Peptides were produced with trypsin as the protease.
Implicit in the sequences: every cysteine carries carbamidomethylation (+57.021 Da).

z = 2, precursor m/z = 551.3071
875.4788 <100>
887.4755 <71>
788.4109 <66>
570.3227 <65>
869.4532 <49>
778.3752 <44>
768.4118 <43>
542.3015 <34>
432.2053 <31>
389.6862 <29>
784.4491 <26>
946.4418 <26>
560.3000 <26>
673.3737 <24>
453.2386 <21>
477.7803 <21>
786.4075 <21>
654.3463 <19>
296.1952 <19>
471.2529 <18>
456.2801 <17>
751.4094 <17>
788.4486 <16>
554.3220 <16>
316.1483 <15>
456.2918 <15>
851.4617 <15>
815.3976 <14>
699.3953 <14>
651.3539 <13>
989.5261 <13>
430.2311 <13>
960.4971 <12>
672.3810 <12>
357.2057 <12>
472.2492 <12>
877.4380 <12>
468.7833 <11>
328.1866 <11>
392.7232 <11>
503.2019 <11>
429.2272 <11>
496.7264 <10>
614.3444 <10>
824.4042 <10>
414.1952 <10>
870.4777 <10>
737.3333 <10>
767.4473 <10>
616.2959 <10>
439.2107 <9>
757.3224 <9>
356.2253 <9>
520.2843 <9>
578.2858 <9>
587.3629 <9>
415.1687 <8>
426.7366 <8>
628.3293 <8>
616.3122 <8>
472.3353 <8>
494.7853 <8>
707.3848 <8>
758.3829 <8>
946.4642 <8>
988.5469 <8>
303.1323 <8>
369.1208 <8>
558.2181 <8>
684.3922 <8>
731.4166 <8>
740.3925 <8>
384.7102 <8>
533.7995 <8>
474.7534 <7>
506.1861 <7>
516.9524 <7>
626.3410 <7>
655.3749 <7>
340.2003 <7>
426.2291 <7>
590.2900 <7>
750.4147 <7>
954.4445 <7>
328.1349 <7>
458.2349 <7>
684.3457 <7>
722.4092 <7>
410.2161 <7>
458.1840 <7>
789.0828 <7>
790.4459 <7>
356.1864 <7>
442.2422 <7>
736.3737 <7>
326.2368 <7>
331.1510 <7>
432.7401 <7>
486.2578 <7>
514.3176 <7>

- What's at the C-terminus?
  It is threonine (T).

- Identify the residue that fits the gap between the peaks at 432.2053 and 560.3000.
  Delta = 128.0947; match: lysine (K) (residue mass 128.0950).

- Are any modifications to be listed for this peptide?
  No, none.

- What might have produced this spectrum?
  LTVDLKNPTT (99%)

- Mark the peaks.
  - 296.20: b3-18
- 316.15: internal TVD
- 328.19: y6-18^2
- 356.23: internal LKN
- 392.72: b7^2
- 414.20: y4-18
- 429.23: b4
- 432.21: y4
- 432.74: b8-17^2
- 456.28: internal VDLK
- 471.25: internal DLKN
- 486.26: y9-17^2
- 542.30: prec-18^2
- 560.30: y5
- 655.37: y6-18
- 784.45: b7
- 788.41: y7
- 887.48: y8

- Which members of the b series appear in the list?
  b4 and b7.

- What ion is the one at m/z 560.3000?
  The annotation at m/z 560.3000 is y5, which stands for the last 5 residues (KNPTT), charge 1+.

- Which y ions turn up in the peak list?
  y4, y5, y7 and y8.